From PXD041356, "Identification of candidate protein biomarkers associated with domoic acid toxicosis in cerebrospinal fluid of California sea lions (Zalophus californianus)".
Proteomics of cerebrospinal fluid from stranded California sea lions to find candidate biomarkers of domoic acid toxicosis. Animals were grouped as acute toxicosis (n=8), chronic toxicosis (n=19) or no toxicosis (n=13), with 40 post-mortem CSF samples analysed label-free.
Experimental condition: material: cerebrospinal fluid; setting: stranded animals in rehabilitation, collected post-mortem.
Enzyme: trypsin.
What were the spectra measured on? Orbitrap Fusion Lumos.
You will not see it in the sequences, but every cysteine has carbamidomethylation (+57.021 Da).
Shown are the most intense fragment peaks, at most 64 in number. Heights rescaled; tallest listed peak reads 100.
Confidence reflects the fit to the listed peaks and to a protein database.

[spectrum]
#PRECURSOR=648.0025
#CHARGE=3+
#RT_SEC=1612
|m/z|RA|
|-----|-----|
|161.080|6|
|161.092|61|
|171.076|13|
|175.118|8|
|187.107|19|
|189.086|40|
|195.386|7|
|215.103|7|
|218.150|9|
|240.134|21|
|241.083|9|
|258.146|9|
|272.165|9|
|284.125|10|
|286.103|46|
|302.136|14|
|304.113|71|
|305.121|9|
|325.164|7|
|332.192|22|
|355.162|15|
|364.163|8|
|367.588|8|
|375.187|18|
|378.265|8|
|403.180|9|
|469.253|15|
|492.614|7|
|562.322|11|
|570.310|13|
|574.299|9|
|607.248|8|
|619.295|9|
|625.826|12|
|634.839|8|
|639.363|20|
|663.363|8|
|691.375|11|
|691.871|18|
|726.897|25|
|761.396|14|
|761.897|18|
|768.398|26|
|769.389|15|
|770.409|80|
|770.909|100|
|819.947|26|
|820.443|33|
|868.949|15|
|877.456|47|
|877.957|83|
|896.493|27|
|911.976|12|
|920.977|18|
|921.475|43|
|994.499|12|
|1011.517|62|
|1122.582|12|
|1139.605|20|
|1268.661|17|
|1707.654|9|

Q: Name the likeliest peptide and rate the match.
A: TSDVSAIEKN[+0.9840]KEGLHNAK
Probability correct: 98%
Alternatives: none in contention

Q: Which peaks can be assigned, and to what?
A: 218.15 -> y(2) | 332.19 -> y(3) | 469.25 -> y(4) | 639.36 -> y(6) | 768.40 -> y(7) | 896.49 -> y(8) | 1011.52 -> y(9) | 1139.61 -> y(10) | 570.31 -> y(10)++ | 1268.66 -> y(11) | 634.84 -> y(11)++ | 691.38 -> y(12)++ | 726.90 -> y(13)++ | 770.41 -> y(14)++ | 819.95 -> y(15)++ | 877.46 -> y(16)++ | 920.98 -> y(17)++ | 189.09 -> b(2) | 304.11 -> b(3) | 403.18 -> b(4) | 994.50 -> y(9)-NH3 | 1122.58 -> y(10)-NH3 | 625.83 -> y(11)-H2O++ | 761.40 -> y(14)-H2O++ | 761.90 -> y(14)-NH3++ | 868.95 -> y(16)-NH3++ | 911.98 -> y(17)-H2O++ | 171.08 -> b(2)-H2O | 286.10 -> b(3)-H2O | 161.09 -> a(2) | 375.19 -> a(4) | 187.11 -> internal-VS | 215.10 -> internal-DV | 240.13 -> internal-EK-H2O | 258.15 -> internal-EK | 284.13 -> internal-SDV-H2O | 302.14 -> internal-SDV | 691.87 -> y(12)++ isotope | 770.91 -> y(14)++ isotope | 820.44 -> y(15)++ isotope | 877.96 -> y(16)++ isotope

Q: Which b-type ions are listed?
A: b2, b3 and b4.